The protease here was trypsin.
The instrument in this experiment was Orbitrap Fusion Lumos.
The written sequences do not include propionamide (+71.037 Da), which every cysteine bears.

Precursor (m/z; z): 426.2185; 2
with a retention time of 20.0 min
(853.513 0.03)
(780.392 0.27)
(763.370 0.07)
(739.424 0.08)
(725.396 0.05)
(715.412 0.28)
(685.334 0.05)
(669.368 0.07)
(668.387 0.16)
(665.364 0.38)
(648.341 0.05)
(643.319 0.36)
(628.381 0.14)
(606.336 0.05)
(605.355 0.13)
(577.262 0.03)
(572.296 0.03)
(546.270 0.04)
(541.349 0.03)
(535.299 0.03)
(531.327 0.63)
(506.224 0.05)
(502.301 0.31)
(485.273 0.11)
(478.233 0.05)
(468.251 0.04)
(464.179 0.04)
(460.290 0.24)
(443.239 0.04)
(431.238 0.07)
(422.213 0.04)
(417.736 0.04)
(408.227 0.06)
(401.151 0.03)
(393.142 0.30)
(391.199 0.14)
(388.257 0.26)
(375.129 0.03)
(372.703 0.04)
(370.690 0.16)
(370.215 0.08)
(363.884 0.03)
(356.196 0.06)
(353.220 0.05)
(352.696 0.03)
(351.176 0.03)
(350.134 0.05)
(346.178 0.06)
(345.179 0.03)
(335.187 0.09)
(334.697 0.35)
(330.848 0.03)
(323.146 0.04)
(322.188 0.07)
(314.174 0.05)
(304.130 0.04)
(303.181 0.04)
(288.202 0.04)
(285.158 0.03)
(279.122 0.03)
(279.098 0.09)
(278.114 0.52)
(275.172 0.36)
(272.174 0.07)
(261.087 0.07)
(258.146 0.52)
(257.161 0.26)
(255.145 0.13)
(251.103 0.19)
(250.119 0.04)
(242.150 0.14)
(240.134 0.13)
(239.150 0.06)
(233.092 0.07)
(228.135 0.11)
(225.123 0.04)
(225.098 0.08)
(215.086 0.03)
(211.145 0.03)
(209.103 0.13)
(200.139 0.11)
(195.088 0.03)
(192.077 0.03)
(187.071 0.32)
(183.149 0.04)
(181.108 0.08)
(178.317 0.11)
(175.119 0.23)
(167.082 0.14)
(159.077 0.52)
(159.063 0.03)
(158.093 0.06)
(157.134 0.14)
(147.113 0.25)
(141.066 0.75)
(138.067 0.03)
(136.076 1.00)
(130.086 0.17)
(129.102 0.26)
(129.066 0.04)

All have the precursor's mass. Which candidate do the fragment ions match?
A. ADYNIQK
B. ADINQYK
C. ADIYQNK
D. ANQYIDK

Select A (ADYNIQK). Matches among the b and y ions: 10 for A, 4 for B, 4 for C and 2 for D.

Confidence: almost certain, 99%
Annotated peaks: 129.102 y1-H2O | 130.086 y1-NH3 | 136.076 imm. Y | 147.113 y1 | 159.077 a2 | 187.071 b2 | 257.161 y2-H2O | 258.146 y2-NH3 | 275.172 y2 | 350.134 b3 | 356.196 int NIQ | 388.257 y3 | 391.199 int YNI | 393.142 int DYN | 464.179 b4 | 485.273 y4-NH3 | 502.301 y4 | 506.224 int DYNI | 577.262 b5 | 648.341 y5-NH3 | 665.364 y5 | 763.370 y6-NH3 | 780.392 y6